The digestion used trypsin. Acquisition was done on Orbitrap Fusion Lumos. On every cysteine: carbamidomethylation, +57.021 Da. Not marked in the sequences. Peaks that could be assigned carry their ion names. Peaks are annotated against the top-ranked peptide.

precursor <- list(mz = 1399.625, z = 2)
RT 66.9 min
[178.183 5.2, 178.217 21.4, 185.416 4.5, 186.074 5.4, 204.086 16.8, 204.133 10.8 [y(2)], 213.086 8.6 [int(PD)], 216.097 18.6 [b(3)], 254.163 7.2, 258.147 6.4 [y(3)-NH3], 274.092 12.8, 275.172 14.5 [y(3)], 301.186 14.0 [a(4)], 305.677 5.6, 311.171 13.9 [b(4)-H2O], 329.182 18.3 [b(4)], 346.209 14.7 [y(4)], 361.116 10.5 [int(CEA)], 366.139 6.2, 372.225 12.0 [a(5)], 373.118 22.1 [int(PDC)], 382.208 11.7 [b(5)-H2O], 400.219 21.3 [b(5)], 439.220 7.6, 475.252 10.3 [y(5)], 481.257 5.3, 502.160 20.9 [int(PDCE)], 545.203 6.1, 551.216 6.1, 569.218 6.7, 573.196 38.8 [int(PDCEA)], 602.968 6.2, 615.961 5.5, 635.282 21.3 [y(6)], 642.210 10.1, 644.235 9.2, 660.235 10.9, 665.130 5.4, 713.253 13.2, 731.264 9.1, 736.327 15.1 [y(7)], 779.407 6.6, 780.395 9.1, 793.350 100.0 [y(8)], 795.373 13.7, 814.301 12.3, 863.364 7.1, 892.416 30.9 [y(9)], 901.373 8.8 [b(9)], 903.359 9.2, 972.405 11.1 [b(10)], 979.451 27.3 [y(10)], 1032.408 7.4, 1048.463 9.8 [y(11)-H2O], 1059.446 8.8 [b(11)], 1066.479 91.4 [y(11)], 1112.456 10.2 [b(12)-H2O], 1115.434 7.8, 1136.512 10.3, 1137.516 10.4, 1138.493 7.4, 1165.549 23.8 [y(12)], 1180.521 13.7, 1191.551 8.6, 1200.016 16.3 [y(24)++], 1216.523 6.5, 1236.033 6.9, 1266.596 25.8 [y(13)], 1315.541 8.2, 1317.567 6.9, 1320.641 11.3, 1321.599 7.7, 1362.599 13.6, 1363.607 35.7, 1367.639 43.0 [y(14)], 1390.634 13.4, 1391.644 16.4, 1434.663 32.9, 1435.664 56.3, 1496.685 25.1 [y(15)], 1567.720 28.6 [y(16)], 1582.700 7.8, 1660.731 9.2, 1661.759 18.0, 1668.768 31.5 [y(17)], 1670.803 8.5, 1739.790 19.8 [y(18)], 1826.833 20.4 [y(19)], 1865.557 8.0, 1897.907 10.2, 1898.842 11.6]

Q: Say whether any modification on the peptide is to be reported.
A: None to report.

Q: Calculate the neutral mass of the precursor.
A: It is 2797.235 Da, since (m/z − 1.00728) × 2 gives that value.

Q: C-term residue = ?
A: Lysine, K.

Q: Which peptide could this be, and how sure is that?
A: SAGLAPDCEASATAETTVSSVGTCEAAGK
Posterior probability: 99%
Looks chimeric with: RPPEPTTPWQEDPEPEDENLYEK, 2+, precursor 1398.63. Ions: b(2) 254.163, y(3) 439.220, b(7) 779.407, y(9) 1136.512, y(11) 1362.599, b(12) 1434.663